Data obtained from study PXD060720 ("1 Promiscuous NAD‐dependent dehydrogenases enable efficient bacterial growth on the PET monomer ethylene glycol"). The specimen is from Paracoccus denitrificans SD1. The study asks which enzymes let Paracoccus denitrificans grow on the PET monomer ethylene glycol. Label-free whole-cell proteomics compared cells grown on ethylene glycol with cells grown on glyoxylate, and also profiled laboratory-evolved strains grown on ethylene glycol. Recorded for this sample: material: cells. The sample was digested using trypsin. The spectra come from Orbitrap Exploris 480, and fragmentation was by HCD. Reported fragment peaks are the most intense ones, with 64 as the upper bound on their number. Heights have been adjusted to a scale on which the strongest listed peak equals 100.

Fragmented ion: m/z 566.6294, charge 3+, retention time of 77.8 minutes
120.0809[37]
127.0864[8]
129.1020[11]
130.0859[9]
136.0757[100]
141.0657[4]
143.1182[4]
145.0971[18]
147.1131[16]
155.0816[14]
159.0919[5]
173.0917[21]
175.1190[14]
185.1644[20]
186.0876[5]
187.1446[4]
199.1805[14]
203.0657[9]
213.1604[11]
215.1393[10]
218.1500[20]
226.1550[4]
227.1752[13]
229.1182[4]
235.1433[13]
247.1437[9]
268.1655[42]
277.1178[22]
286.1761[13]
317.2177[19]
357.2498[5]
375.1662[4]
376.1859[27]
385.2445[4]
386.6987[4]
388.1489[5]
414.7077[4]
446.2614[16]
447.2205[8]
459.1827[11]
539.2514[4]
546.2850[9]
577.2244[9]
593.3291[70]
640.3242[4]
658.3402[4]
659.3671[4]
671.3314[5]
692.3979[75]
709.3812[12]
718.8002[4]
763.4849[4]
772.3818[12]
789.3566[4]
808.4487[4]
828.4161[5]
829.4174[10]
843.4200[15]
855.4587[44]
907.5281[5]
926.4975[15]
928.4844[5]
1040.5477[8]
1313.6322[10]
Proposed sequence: ATLVSDANAYVFEVAK (0.99)
Mods: none | Molecular formula: C77H120N18O25 | Precursor error: -0.5 ppm | Explained intensity: 81% | Cleavages seen: 12 of 15 | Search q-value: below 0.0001 | Protein match: Large ribosomal subunit protein uL23 (rplW, A1B029) | Measured neutral mass: 1696.866 Da
Matched peaks:
m/z 120.0809: imm(F)
m/z 129.1020: y1-H2O
m/z 130.0859: y1-NH3
m/z 136.0757: imm(Y)
m/z 145.0971: a2
m/z 147.1131: y1
m/z 155.0816: b2-H2O
m/z 173.0917: b2
m/z 185.1644: int(LV-CO)
m/z 186.0876: int(AN)
m/z 187.1446: int(TL-CO)
m/z 203.0657: int(SD)
m/z 213.1604: int(LV)
m/z 215.1393: int(TL)
m/z 218.1500: y2
m/z 229.1182: int(EV)
m/z 247.1437: int(VF)
m/z 268.1655: b3-H2O
m/z 277.1178: int(FE)
m/z 286.1761: b3
m/z 317.2177: y3
m/z 357.2498: a4
m/z 376.1859: int(VFE)
m/z 385.2445: b4
m/z 388.1489: int(SDAN)
m/z 446.2614: y4
m/z 447.2205: int(FEVA)
m/z 539.2514: int(YVFE)
m/z 593.3291: y5
m/z 640.3242: b7-H2O
m/z 658.3402: b7
m/z 692.3979: y6
m/z 772.3818: b8
m/z 843.4200: b9
m/z 855.4587: y7
m/z 926.4975: y8
m/z 1040.5477: y9
m/z 1313.6322: y12